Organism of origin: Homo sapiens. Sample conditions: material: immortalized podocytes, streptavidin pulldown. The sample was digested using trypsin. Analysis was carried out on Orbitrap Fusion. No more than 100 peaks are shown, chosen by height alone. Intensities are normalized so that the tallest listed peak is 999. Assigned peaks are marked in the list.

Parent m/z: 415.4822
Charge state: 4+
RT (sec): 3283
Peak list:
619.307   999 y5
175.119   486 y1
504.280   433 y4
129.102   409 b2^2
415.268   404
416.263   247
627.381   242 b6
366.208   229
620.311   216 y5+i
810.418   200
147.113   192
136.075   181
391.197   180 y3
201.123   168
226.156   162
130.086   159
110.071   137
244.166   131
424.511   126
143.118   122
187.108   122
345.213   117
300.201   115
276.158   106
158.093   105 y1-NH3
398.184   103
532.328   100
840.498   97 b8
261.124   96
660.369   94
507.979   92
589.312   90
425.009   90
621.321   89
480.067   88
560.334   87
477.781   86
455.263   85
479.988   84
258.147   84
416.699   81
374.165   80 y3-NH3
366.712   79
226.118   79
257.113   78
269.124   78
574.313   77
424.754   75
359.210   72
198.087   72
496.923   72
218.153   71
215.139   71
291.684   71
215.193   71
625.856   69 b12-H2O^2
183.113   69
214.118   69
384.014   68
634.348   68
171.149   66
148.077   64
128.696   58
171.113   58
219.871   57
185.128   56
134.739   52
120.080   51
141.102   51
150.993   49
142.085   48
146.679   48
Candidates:
1) KKAEAVVNTVDISER - 99%
Modified residues: none
Calculated mass: 1657.8999 Da
Precursor error: -0.1 ppm
Bond coverage: 7 of 14
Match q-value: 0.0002
Organism: Homo sapiens
Observed mass: 1657.900 Da